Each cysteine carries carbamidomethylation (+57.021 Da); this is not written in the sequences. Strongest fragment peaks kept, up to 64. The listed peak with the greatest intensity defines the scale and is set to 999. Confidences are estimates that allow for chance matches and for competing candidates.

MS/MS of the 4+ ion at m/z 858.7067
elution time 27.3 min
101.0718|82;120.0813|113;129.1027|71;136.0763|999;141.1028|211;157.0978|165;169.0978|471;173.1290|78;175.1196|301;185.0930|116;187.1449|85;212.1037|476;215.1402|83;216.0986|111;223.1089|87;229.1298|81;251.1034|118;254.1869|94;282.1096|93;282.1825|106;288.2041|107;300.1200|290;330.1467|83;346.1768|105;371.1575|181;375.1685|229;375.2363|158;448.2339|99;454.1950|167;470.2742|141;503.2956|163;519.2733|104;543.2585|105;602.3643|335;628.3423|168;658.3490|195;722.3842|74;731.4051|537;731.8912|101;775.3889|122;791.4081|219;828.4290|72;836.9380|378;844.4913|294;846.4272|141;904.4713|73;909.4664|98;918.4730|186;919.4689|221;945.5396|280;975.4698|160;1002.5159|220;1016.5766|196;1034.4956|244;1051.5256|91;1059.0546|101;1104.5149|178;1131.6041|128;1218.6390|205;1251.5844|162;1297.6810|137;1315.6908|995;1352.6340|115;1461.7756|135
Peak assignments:
175.1196 → y1 +R
288.2041 → y2 +L
375.2363 → y3 +S
503.2956 → y4 +Q
602.3643 → y5 +V
731.4051 → y6 +E
844.4913 → y7 +L
945.5396 → y8 +T
1016.5766 → y9 +A
1131.6041 → y10 +D
1218.6390 → y11 +S
1315.6908 → y12 +P
658.3490 → y12^2+
470.2742 → b4
628.3423 → b6 +SA
791.4081 → b7 +Y
919.4689 → b8 +Q
1034.4956 → b9 +D
1461.7756 → b13
836.9380 → b15^2+ +PN
918.4730 → b16^2+ +Y
1002.5159 → b18^2+ +PA
1059.0546 → b19^2+ +I
1297.6810 → y12-H2O
722.3842 → b13-H2O^2+
828.4290 → b15-NH3^2+
909.4664 → b16-H2O^2+
141.1028 → PA-CO internal
157.0978 → PS-CO internal
169.0978 → PA internal
185.0930 → PS internal
187.1449 → TL-CO internal
212.1037 → PN internal
215.1402 → TL internal
216.0986 → QS internal
282.1096 → PSD-H2O internal
282.1825 → PAI internal
300.1200 → PSD internal
371.1575 → PSDA internal
375.1685 → PNY internal
543.2585 → PNYPA internal
101.0718 → immonium Q
136.0763 → immonium Y
Likeliest peptide: VRVN(+0.98)SAYQDKVSLPNYPAIPSDATLEVQSLR, high
Modifications: deamidation on N4
Chemical formula: C151H243N41O50
Intensity explained: 81%
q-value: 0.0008
From protein: Aggrecan core protein (ACAN, P16112)
Observed mass: 3430.798 Da
Residues the ladder does not order: V1-N4, S5-A6, K10-L13, P14-N15, P17-A18

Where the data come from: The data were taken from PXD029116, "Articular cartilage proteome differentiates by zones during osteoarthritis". Source species: Homo sapiens. The sample: material: articular cartilage; extract: deep zone. The digest was prepared with trypsin. Run on Q Exactive.